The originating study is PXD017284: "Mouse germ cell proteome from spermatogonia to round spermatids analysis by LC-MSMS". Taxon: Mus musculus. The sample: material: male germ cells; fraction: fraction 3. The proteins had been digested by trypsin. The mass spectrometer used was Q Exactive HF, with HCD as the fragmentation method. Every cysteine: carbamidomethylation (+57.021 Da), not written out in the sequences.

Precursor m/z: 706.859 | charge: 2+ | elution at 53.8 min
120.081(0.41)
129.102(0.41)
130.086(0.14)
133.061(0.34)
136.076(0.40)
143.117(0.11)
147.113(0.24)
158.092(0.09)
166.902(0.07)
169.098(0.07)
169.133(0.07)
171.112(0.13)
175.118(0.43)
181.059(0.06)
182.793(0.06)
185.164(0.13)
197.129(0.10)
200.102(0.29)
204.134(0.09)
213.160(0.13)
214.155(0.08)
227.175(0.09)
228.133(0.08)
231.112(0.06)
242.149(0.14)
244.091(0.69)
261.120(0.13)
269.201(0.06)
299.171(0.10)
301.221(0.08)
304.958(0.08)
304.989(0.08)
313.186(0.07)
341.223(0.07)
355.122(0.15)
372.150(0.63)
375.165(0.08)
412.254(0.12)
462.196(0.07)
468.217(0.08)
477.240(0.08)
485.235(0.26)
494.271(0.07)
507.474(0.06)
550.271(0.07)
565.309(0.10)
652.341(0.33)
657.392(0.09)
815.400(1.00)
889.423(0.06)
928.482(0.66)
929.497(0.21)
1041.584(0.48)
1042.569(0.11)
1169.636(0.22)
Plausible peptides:
- DQQLIYSAGVYR | secure
Mods: none; Molecular formula: C63H97N17O20; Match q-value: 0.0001; Source protein: Anaphase-promoting complex subunit 2 (Anapc2, Q8BZQ7); Position in protein: 820-831; Order taken from the database: D1-Q2, G9-Y11
Fragment assignments: 175.118 is y1, 494.271 is y4, 565.309 is y5, 652.341 is y6, 815.400 is y7, 928.482 is y8, 1041.584 is y9, 1169.636 is y10, 244.091 is b2, 372.150 is b3, 485.235 is b4, 158.092 is y1-NH3, 477.240 is y4-NH3, 355.122 is b3-NH3, 214.155 is internal QL-CO, 227.175 is internal LI, 228.133 is internal AGV, 242.149 is internal QL, 136.076 is immonium Y